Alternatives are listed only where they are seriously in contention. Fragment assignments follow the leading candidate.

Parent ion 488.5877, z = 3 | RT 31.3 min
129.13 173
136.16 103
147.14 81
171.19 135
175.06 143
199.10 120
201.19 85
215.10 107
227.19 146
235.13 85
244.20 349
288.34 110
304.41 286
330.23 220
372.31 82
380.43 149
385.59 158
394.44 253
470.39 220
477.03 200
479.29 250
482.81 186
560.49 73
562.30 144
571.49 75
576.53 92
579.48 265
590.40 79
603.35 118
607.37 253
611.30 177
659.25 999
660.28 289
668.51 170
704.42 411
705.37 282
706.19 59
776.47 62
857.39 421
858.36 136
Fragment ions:
mz,ion
175.06,y(1)
244.20,b(2)
304.41,b(5)^2+ or y(2)
330.23,y(5)^2+
394.44,b(7)-H2O^2+
470.39,b(4)
482.81,parent-H2O^3+
562.30,y(4)
590.40,b(5)-NH3
607.37,b(5)
611.30,y(10)^2+
659.25,y(5)
660.28,y(5) 13C
668.51,y(11)^2+
704.42,b(6)
857.39,y(7)
858.36,y(7) 13C
Rank 1: KDLLHPTPEEER
Posterior probability: 99%
Elemental formula: C63H102N18O22; Calculated mass: 1462.7416 Da; Cleavages seen: 8 of 11; Protein match: 40S ribosomal protein S27 (rps27.1, Q4VBV2); Taxon: Danio rerio; Measured neutral mass: 1462.741 Da; Termini: one end was not made by the enzyme

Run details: Species of origin: Danio rerio. Digestion was done with trypsin. Fragmentation: HCD; instrument: LTQ Orbitrap. The fragment scans are low resolution (about ±0.5 m/z).